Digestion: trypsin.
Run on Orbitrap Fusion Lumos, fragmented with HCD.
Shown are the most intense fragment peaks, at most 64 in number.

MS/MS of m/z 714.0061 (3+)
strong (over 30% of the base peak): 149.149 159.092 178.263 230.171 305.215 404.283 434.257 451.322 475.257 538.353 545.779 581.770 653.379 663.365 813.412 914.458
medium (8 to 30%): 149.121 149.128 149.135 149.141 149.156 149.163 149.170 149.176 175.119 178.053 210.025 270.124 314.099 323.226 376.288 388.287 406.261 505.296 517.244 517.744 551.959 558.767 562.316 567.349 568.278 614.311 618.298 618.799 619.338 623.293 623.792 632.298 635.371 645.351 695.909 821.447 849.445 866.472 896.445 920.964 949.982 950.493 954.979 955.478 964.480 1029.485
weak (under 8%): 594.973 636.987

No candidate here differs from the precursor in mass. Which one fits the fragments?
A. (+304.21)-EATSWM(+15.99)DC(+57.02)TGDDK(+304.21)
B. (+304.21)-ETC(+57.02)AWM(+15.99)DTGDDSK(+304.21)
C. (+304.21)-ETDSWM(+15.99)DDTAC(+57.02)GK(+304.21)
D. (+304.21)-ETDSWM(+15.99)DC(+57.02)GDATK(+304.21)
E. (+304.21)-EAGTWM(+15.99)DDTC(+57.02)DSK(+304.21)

Choose E, (+304.21)-EAGTWM(+15.99)DDTC(+57.02)DSK(+304.21).

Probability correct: 0.90
Fragment assignments: y2 = 538.353, b4 = 663.365, y3 = 653.379, imm. W = 159.092, y1 = 451.322, y4 = 813.412, y5 = 914.458, b1 = 434.257, cleaved tag = 305.215, b3 = 562.316, b4-H2O = 645.351, y3-H2O = 635.371, b2 = 505.296, b5 = 849.445, a5 = 821.447, a1 = 406.261, y5-H2O = 896.445, y6 = 1029.485